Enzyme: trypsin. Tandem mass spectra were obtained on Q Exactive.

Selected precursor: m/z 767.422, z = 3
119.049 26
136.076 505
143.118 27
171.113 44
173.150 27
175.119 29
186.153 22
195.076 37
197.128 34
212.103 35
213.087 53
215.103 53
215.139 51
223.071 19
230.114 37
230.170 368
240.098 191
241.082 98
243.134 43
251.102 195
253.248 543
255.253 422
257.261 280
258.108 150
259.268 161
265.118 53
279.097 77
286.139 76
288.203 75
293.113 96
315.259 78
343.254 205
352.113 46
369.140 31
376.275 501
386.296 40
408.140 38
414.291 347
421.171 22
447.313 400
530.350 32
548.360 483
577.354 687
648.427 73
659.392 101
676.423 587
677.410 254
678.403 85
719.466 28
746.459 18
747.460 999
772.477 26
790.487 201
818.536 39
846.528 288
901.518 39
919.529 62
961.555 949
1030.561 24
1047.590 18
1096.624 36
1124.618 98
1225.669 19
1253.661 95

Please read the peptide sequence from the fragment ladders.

The precursor appears at m/z 767.422 with charge 3+; its neutral mass is 2299.244 Da.

In the y series, reading runs from the C-terminus and begins at water plus a proton (19.018):
y1 376.275: +357.257 = K(+229.16)
y2 447.313: +71.038 = A
y3 548.360: +101.047 = T
y5 790.487: +242.127 = a gap that could be E + L/I
y6 919.529: +129.042 = E
y7 1047.590: +128.061 = Q
Interval from the last y ion to the full peptide (MH+): 1252.66 = a gap, not read here

b ladder as read from the N-terminus, with a proton (1.007) as the base:
b1 343.254: +342.247 = L/I with the terminal +229.16
b2 414.291: +71.037 = A
b3 577.354: +163.063 = Y
b4 676.423: +99.069 = V
b5 747.460: +71.037 = A
b6 846.528: +99.068 = V
b7 961.555: +115.027 = D
b8 1124.618: +163.063 = Y
b9 1253.661: +129.043 = E

That gives [+229.1629]-LAYVAVDYEQE<242.127>TAK[+229.1629]; these steps do not settle the rest. Read L as L or I.

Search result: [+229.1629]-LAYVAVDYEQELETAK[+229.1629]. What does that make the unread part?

242.127: LE, 242.127 by calculation
Calculated mass 2299.235 Da; observed 2299.244 Da.

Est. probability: 99%
Fragment matches:
136.08,Imm-Y
143.12,internal-VA-28
171.11,internal-VA
215.10,internal-VD
215.14,internal-EL-28
230.11,internal-EQ-28
230.17,intact tag
240.10,internal-EQ-18
243.13,internal-EL
251.10,internal-DY-28
258.11,internal-EQ
265.12,internal-YE-28
279.10,internal-DY
286.14,internal-AVD
293.11,internal-YE
315.26,a1
343.25,b1
376.28,y1
386.30,a2
408.14,internal-DYE
414.29,b2
421.17,internal-YEQ
447.31,y2
530.35,y3-18
548.36,y3
577.35,b3
648.43,a4
659.39,y4-18
676.42,b4
719.47,a5
747.46,b5
772.48,y5-18
790.49,y5
818.54,a6
846.53,b6
901.52,y6-18
919.53,y6
961.56,b7
1030.56,y7-17
1047.59,y7
1096.62,a8
1124.62,b8
1225.67,a9
1253.66,b9